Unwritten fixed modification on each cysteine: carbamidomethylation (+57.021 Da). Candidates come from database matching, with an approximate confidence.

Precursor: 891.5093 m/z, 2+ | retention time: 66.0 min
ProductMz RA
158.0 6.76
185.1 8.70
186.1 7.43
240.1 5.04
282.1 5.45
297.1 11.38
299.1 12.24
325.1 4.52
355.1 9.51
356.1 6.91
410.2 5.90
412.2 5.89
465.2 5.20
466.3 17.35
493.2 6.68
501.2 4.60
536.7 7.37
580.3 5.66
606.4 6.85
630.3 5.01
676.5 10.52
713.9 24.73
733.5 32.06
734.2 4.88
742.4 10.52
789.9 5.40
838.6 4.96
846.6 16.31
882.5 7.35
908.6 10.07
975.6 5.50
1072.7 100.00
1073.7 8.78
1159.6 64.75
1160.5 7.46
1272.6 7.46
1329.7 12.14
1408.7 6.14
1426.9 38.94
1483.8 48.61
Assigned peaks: a2 at 158.0 | y1 at 185.1 | b2 at 186.1 | b3-NH3 at 282.1 | b3 at 299.1 | b4 at 356.1 | y4 at 466.3 | b6-NH3 at 493.2 | y10++ at 536.7 | y11++ at 580.3 | b7-NH3 at 606.4 | y6 at 676.5 | y14++ at 713.9 | y7 at 733.5 | y15++ at 742.4 | y8 at 846.6 | prec-H2O++ at 882.5 | a10 at 908.6 | y9 at 975.6 | y10 at 1072.7 | y10 isotope at 1073.7 | y11 at 1159.6 | y11 isotope at 1160.5 | y12 at 1272.6 | y13 at 1329.7 | y14-H2O at 1408.7 | y14 at 1426.9 | y15 at 1483.8
Best match: NALGPGLSPELGPLPALR[Label:13C(6)15N(4)] (prob. 0.99)
Modified residues: a heavy SILAC label on R18
Formula: C74[13C]6H134N18[15N]4O23
Matched intensity: 87%
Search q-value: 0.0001
Protein: Leucine-rich repeat-containing protein 47 (LRRC47, Q8N1G4)
Species: Homo sapiens
Neutral mass: 1781.004 Da
Order taken from the database: N1-A2, P13-L14, P15-L17

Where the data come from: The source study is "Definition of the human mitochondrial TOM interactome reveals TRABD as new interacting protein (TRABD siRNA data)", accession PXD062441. Organism: Homo sapiens. The sample: strain: HEK293 Flp-In T-REx; material: whole cell lysate; medium: SILAC DMEM high glucose with 10% dialyzed FBS; time: 72 h after siRNA transfection; silac mix: TRABD siRNA versus non-targeting siRNA. The proteins had been digested by trypsin. Mass spectrometer: Orbitrap Ascend. Fragmentation method: HCD. Fragment tolerance: 0.5 m/z.